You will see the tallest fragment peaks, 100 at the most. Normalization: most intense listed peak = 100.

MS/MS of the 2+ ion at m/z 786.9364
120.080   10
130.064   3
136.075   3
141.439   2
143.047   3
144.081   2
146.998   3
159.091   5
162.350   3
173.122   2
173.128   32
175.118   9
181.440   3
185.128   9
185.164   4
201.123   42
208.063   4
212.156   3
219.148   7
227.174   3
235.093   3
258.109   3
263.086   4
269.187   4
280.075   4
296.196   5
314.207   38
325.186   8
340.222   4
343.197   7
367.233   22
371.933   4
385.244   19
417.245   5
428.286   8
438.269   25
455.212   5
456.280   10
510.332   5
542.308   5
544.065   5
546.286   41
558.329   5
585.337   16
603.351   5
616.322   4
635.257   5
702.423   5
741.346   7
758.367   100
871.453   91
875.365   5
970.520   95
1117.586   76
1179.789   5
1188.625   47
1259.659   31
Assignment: SLLAAFVIPDELER (confidence 0.99)
Modifications: none
Mass error: +1.5 ppm
Share of listed intensity explained: 85%
From protein: Transcriptional regulator (THSYN_00310, A0A2K8U1Z8)
Protein's organism: Candidatus Thiodictyon
Precursor neutral mass: 1571.858 Da
Fragment ions:
| m/z | ion |
|---|---|
| 758.367 | y(6) |
| 970.520 | y(8) |
| 871.453 | y(7) |
| 1117.586 | y(9) |
| 1188.625 | y(10) |
| 201.123 | b(2) |
| 546.286 | y(4) |
| 314.207 | b(3) |
| 173.128 | a(2) |
| 1259.659 | y(11) |
| 438.269 | b(5)-H2O |
| 367.233 | b(4)-H2O |
| 385.244 | b(4) |
| 585.337 | b(6)-H2O |
| 120.080 | imm(F) |
| 456.280 | b(5) |
| 185.128 | internal LA |
| 175.118 | y(1) |
| 428.286 | a(5) |
| 741.346 | y(6)-NH3 |
| 417.245 | y(3) |
| 603.351 | b(6) |
| 702.423 | b(7) |
| 296.196 | b(3)-H2O |
| 455.212 | internal IPDE |
| 227.174 | internal LL |

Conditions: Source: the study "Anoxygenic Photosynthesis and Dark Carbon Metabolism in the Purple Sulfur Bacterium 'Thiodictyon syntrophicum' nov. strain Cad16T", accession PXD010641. Organism of origin: Candidatus Thiodictyon syntrophicum str. Cad16. Cell pellets lysed in sodium deoxycholate, sonicated, digested with iST kit; nanoLC C18 column, Q Exactive DDA, label-free quantification with MaxQuant. Conditions of this sample: strain: Cad16T; genome: GCA_002813775.1; material: cells from in situ dialysis bag culture; medium: autotrophic Pfennig's medium II; setting: Lake Cadagno chemocline, in situ. Proteins were proteolysed with trypsin. Instrument: Q Exactive; fragmentation: HCD.